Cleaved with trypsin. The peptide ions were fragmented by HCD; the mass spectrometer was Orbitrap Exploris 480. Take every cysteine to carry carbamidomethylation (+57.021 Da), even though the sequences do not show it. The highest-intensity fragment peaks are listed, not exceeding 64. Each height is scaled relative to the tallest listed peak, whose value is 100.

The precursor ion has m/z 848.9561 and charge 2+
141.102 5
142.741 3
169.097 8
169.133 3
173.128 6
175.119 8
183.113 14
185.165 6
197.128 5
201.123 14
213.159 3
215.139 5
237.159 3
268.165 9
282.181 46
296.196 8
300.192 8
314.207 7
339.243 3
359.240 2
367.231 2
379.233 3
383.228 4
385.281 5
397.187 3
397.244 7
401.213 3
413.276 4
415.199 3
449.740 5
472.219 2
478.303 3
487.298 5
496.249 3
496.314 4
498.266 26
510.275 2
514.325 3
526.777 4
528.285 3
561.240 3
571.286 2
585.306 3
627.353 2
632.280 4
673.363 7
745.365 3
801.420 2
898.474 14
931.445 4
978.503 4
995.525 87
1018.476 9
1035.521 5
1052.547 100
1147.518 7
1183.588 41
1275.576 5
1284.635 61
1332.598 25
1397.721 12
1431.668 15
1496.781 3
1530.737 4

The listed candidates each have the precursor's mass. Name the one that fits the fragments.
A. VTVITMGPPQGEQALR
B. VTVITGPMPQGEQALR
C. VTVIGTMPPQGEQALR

VTVITMGPPQGEQALR, choice A. Matched b and y ions stand at 19 for A, 15 for B and 15 for C.

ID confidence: 0.99
Explained peaks:
1052.547	y10+
995.525	y9+
1284.635	y12+
282.181	b3-H2O+
1183.588	y11+
498.266	y9++
201.123	b2+
898.474	y8+
183.113	b2-H2O+
1397.721	y13+
300.192	b3+
175.119	y1+
296.196	internal TVI-H2O
673.363	y6+
314.207	internal TVI
173.128	a2+
185.165	internal VI-CO
197.128	internal IT-H2O
487.298	y4+
385.281	a4+
215.139	internal IT
1035.521	y10-NH3+
449.740	y8++
978.503	y9-NH3+
496.314	b5-H2O+
413.276	b4+
526.777	y10++
213.159	internal VI
514.325	b5+
1496.781	y14+
627.353	b6-H2O+
801.420	y7+
359.240	y3+